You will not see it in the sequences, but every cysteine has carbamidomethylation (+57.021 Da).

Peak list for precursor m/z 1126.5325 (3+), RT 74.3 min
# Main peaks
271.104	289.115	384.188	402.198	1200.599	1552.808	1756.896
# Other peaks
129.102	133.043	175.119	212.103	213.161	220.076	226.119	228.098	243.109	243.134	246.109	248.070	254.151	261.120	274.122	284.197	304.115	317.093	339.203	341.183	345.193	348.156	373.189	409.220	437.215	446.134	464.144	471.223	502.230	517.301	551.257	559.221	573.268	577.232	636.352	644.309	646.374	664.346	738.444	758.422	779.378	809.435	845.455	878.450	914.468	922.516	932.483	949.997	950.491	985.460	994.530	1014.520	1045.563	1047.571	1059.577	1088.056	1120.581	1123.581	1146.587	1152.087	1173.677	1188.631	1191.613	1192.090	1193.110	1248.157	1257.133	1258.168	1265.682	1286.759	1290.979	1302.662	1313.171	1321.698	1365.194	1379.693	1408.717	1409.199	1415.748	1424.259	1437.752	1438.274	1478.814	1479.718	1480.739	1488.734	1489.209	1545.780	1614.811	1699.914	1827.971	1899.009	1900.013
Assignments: 133.04 (imm. C(cam)) | 175.12 (y1) | 220.08 (int. CS-CO) | 226.12 (int. PGA) | 243.13 (int. EL) | 248.07 (int. CS) | 261.12 (a3) | 271.10 (b3-H2O) | 274.12 (int. IC) | 289.12 (b3) | 304.12 (int. SSE) | 339.20 (int. LPGA) | 348.16 (int. AFE) | 373.19 (int. PGAF) | 384.19 (b4-H2O) | 402.20 (b4) | 464.14 (int. CSSE) | 502.23 (int. PGAFE) | 573.27 (int. PGAFEA) | 646.37 (y5) | 809.44 (y6) | 914.47 (y15++) | 922.52 (y7) | 950.00 (y16++) | 950.49 (y16++ 13C) | 1014.52 (y17++) | 1059.58 (y8) | 1088.06 (y18++) | 1123.58 (y19++) | 1152.09 (y20++) | 1188.63 (y9) | 1191.61 (y21-H2O++) | 1192.09 (y21-NH3++) | 1200.60 (y21++) | 1248.16 (y22-H2O++) | 1257.13 (y22++) | 1302.66 (y10) | 1313.17 (y23-NH3++) | 1365.19 (y24++) | 1408.72 (y25++) | 1415.75 (y11) | 1479.72 (y26-H2O++) | 1488.73 (y26++) | 1552.81 (y12) | 1756.90 (y14)
Suggested sequence: [Carbamyl]-SGTICSSELPGAFEAAGFHLNEHLYNMIIR (high)
Calculated monoisotopic mass: 3376.5969 Da | Share of listed intensity explained: 60% | Species: Homo sapiens | Measured neutral mass: 3376.576 Da | Order not shown by the fragments: S1-T3, S7-E8, G17-F18, N26-I29

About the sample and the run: The sample comes from Homo sapiens. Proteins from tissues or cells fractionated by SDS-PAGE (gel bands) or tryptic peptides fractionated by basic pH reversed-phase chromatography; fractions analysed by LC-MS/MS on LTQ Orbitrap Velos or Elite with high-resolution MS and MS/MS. Experimental condition: clinical group: histologically normal; time: adult; material: monocytes; extract: basic reversed-phase peptide fractionation; method: basic reversed-phase fractionation, LTQ Orbitrap Elite; fraction: 05. Proteins were digested with trypsin. Ions fragmented via HCD.